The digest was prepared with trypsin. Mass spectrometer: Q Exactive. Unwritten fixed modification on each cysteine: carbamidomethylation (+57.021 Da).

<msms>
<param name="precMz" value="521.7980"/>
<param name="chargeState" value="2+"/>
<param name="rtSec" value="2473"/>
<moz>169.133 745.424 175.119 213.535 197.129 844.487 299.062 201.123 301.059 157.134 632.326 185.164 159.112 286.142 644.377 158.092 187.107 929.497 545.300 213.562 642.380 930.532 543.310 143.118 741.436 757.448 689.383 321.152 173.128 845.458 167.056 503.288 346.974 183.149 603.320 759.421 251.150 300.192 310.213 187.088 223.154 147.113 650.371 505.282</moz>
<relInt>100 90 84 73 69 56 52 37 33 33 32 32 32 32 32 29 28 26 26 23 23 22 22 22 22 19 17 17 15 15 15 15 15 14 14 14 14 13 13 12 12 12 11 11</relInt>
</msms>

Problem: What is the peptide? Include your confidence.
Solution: IGDLVEQIR (confidence 99%)

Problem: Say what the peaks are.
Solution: 175.119 -> y1, 286.142 -> b3, 644.377 -> y5, 158.092 -> y1-NH3, 929.497 -> y8, 545.300 -> y4, 143.118 -> a2, 757.448 -> y6